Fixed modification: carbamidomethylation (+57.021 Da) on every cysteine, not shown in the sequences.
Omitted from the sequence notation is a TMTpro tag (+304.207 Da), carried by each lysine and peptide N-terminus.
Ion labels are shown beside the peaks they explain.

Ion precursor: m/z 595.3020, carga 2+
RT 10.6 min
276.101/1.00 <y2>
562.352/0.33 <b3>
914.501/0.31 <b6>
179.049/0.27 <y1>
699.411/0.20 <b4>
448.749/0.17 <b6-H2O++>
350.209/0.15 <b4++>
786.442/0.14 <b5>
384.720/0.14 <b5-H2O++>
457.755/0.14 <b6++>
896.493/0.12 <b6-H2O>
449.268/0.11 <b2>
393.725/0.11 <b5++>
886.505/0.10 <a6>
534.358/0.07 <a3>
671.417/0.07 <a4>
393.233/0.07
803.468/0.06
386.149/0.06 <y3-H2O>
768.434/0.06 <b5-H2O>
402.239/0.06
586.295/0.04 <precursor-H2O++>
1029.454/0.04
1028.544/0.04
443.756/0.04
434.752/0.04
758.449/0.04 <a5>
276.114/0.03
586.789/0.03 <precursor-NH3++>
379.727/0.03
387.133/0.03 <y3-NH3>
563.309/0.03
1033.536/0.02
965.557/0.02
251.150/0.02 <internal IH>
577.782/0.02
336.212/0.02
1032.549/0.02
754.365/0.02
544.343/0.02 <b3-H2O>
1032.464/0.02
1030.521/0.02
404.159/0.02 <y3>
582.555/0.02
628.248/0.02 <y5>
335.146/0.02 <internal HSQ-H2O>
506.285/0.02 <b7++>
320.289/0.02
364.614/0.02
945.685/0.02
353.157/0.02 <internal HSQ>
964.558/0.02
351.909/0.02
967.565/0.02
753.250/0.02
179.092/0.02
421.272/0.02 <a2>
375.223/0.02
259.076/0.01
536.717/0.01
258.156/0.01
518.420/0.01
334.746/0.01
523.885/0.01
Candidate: GSIHSQPC
Chance of being right: 0.98
Other possibilities: none close
Mods: only the fixed ones | Molecular formula: C43[13C]7H81N13[15N]2O16S | Cleavages seen: 6 of 7 | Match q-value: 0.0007 | Neutral mass: 1188.589 Da

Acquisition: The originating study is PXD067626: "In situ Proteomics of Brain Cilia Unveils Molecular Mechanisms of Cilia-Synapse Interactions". The sample was sourced from Mus musculus. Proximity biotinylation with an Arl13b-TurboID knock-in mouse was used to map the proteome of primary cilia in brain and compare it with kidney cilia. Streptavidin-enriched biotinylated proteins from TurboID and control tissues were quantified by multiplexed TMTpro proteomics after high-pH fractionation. Recorded for this sample: extract: streptavidin-enriched biotinylated proteins; fraction: fraction 8. Digest: trypsin. MS/MS fragmentation: HCD.